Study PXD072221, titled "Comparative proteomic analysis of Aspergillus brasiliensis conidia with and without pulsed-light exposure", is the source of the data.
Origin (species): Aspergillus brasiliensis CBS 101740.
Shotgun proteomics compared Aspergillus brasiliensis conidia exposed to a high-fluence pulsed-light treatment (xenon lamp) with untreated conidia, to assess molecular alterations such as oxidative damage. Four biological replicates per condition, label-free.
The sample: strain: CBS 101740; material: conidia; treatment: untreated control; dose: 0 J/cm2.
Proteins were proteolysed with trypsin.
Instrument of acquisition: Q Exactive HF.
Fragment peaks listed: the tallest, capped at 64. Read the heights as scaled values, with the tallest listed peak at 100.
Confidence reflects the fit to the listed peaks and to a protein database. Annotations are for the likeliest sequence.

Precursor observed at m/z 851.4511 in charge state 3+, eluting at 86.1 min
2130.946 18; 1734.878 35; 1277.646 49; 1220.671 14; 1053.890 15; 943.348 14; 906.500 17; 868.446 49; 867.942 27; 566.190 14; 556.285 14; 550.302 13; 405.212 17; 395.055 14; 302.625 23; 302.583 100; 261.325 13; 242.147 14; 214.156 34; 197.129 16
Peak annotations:
| m/z | ion |
|---|---|
| 214.156 | a2 |
| 242.147 | b2 |
| 405.212 | b3 |
| 550.302 | y4 |
| 867.942 | y14++ |
| 868.446 | y14++ iso1 |
| 906.500 | y7 |
| 1277.646 | y10 |
| 1734.878 | y14 |
Top candidate: QLYVSNLPFNVGWQDLKDLFR
Match probability: 0.90
Calculated mass: 2551.3223 Da
Matched intensity: 50%
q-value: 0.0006
From protein: RRM domain-containing protein (ASPBRDRAFT_121603, A0A1L9UNF0)
Species: Aspergillus brasiliensis
Precursor neutral mass: 2551.331 Da
Residues whose order the peaks leave open: Q1-L2, V4-L7, P8-V11, G12-Q14, D15-K17, D18-R21